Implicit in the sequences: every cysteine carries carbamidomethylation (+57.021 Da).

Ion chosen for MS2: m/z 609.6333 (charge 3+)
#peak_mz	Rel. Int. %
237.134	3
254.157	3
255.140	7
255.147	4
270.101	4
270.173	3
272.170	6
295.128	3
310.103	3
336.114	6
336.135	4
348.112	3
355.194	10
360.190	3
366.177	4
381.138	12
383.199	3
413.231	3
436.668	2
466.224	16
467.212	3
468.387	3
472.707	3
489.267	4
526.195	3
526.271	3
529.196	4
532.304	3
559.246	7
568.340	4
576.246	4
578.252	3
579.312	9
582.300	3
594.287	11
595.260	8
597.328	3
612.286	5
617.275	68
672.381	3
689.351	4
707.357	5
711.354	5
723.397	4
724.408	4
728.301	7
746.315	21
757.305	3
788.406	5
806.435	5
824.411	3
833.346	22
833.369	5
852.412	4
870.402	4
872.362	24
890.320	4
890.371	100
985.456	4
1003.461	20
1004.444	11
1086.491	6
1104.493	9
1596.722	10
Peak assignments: 890.371 -> y8 | 617.275 -> y5 | 872.362 -> y8-H2O | 833.346 -> y7 | 746.315 -> y6 | 1003.461 -> y9 | 1596.722 -> y15-H2O | 1104.493 -> y10 | 728.301 -> y6-H2O | 272.170 -> y2 | 1086.491 -> y10-H2O | 806.435 -> b8-H2O | 255.147 -> y2-NH3 | 985.456 -> y9-H2O | 723.397 -> b7 | 254.157 -> y2-H2O | 383.199 -> y3-NH3
ID: LVQPGDLTLGSEGCQPR
Confidence: 90%
Modified residues: only the fixed ones
Chemical formula: C76H127N23O27S
Bond coverage: 7 of 16
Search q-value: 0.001
Organism: Mus musculus
Order not fixed by the main ion series: L1-L7, G13-Q15, P16-R17

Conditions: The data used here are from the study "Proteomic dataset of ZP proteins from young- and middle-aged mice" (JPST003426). Sample: Mus musculus. Conditions of this sample: material: zona pellucida from MII oocytes. Proteins were proteolysed with trypsin.